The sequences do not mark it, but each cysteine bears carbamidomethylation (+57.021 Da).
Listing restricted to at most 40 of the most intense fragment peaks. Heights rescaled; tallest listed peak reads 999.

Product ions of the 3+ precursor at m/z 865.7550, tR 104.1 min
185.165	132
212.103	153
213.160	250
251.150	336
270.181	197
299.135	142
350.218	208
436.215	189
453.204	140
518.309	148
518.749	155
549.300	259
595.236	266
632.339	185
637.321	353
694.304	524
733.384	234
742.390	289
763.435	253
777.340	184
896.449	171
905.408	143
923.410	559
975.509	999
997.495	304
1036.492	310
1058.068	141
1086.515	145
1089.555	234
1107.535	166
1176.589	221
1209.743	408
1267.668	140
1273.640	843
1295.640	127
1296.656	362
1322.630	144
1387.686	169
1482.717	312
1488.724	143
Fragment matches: int. NP 212.10, int. NPS 299.14, y_4 436.22, b_8-H2O++ 453.20, b_9++ 518.75, y_5 549.30, b_5 595.24, y_12++ 637.32, b_6 694.30, y_7 763.44, b_7-H2O 777.34, b_8-H2O 905.41, b_8 923.41, y_9 975.51, b_9 1036.49, y_10 1089.56, b_10 1107.54, y_11 1176.59, y_12 1273.64, b_12 1322.63, y_13 1387.69, y_14 1488.72
ID: [Carbamyl]-GHNGWVTQIATNPSNPDTILSSSR (prob. 80%)
Measured neutral mass: 2594.243 Da

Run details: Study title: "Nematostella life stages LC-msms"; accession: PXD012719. Origin (species): Nematostella vectensis. Cleaved with trypsin. Measured on Q Exactive (HCD).